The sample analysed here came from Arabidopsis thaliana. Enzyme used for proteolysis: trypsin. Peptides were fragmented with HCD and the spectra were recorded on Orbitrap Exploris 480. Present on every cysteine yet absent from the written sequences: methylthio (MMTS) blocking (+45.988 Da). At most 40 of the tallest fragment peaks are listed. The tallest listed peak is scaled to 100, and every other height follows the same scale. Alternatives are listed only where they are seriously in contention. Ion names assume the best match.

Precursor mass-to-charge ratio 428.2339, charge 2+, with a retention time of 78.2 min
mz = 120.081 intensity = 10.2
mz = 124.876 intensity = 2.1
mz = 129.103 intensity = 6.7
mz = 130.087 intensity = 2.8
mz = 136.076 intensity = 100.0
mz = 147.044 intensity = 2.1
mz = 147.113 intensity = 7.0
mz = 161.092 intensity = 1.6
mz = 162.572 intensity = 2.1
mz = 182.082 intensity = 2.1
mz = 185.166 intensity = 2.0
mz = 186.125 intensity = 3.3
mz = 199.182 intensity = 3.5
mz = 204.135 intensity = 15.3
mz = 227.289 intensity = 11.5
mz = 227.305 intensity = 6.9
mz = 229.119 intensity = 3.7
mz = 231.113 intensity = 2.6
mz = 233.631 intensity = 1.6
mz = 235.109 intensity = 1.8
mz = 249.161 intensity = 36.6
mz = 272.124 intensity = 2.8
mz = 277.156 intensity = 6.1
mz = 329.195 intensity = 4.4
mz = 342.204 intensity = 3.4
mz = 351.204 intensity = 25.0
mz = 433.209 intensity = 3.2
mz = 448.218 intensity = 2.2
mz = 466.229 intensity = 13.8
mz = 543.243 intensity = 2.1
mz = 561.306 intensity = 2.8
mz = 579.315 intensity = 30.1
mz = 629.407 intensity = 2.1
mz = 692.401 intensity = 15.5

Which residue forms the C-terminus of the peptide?
K, that is, lysine.

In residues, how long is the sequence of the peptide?
Residues: 7.

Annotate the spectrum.
Imm-Y (136.076); a(2) (249.161); y(5) (579.315); y(3) (351.204); y(6) (692.401); y(2) (204.135); y(4) (466.229); Imm-F (120.081); y(1) (147.113); y(1)-H2O (129.103); b(2) (277.156); internal LD (229.119); internal LLD (342.204); y(2)-H2O (186.125); internal LDFG (433.209); y(5)-H2O (561.306); y(1)-NH3 (130.087); y(4)-H2O (448.218)

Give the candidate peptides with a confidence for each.
YLLDFGK
Posterior probability: 0.99

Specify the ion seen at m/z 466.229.
Peak at m/z 466.229, assigned y(4): the last 4 residues (DFGK), charge 1+.

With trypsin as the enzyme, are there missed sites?
No missed cleavages.

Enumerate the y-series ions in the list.
y1, y2, y3, y4, y5 and y6.